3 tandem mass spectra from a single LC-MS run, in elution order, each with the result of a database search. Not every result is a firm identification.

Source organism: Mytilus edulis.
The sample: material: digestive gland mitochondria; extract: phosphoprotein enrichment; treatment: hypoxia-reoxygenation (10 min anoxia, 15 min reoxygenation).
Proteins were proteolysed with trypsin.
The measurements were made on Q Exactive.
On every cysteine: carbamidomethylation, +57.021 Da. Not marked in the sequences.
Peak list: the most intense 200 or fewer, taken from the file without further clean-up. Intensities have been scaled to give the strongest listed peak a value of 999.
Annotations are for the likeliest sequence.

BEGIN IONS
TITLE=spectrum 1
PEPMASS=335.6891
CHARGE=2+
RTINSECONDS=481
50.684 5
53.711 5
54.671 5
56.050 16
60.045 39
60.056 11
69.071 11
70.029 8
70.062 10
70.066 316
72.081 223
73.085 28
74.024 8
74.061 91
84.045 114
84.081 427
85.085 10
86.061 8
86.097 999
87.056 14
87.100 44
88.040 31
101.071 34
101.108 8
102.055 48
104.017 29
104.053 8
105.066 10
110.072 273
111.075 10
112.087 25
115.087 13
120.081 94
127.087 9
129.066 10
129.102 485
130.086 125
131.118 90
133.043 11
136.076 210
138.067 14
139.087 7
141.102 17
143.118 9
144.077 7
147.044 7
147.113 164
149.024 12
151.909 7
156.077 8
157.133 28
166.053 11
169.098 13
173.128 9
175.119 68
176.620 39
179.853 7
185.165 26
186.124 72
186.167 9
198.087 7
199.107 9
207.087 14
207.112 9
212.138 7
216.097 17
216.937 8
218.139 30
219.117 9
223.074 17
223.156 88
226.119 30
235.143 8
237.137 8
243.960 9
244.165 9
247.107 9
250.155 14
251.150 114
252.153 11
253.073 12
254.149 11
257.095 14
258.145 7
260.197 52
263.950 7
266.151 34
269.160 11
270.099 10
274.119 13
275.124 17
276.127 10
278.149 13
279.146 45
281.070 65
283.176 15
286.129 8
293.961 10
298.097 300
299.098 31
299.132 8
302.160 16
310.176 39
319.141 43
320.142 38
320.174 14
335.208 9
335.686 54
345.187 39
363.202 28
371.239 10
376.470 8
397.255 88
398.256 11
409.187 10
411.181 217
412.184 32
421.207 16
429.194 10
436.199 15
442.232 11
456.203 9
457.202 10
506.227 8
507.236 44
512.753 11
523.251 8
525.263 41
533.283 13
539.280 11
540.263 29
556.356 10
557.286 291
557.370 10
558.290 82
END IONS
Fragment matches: none made
Best hit: unidentified

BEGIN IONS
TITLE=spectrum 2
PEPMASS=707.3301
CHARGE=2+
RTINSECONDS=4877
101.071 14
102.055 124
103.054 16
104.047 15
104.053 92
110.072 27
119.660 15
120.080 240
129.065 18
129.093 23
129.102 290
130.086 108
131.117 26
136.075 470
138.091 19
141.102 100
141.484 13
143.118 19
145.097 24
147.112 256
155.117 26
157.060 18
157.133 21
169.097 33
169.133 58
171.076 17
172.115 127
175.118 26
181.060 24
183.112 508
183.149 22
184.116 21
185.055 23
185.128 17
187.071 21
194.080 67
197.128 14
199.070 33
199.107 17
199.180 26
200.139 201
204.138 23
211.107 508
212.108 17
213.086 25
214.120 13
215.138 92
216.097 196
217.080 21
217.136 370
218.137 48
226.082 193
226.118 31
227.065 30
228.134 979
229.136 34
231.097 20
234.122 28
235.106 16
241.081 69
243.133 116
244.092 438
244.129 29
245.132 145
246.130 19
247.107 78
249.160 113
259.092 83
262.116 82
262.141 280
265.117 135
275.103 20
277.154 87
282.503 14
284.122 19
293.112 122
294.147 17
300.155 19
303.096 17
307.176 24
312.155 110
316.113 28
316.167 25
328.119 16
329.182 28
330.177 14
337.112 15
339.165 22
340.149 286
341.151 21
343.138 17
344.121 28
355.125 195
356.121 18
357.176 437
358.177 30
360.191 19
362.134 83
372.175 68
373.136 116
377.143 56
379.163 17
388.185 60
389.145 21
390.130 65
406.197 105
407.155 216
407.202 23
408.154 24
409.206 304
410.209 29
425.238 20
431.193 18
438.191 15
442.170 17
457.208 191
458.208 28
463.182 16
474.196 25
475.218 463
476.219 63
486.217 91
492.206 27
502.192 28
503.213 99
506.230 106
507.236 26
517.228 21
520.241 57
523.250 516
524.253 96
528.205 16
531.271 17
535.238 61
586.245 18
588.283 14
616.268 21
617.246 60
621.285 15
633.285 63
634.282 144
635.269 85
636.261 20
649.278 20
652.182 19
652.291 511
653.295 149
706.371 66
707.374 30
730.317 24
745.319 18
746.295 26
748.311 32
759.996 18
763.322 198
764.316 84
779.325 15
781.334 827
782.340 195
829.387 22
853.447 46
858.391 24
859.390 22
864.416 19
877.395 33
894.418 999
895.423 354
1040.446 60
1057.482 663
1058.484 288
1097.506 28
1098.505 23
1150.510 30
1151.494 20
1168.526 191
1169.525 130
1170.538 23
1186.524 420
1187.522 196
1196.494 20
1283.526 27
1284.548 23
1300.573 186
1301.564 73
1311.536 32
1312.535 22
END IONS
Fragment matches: none made
Best hit: unassigned

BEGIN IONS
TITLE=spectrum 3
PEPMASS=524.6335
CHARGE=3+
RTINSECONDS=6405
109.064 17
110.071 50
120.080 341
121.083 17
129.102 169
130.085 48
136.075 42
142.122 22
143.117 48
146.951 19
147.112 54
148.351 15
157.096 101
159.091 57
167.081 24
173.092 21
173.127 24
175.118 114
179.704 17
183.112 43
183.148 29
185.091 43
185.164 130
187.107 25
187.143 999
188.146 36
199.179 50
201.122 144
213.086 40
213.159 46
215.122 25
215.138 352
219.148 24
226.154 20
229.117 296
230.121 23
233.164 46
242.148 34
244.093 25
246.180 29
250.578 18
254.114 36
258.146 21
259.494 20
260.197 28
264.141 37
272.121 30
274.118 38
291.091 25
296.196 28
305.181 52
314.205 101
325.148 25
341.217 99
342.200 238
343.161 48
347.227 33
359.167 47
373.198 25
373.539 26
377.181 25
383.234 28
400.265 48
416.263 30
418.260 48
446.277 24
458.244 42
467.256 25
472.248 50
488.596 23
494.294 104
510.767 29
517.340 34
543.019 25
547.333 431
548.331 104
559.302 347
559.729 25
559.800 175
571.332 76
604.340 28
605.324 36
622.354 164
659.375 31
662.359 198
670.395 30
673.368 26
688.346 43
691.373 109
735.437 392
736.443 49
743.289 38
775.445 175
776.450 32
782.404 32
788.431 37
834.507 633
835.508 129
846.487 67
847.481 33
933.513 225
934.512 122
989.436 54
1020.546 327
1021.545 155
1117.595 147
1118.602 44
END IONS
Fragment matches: none made
Best hit: none found
Several fragments fit a peptide of similar m/z: TLVIQFTVK, charge 2, m/z 524.82; its peaks: 147.11 y1 | 215.14 b2 | 246.18 y2 | 314.21 b3 | 347.23 y3 | 494.29 y4 | 622.35 y5 | 735.44 y6 | 834.51 y7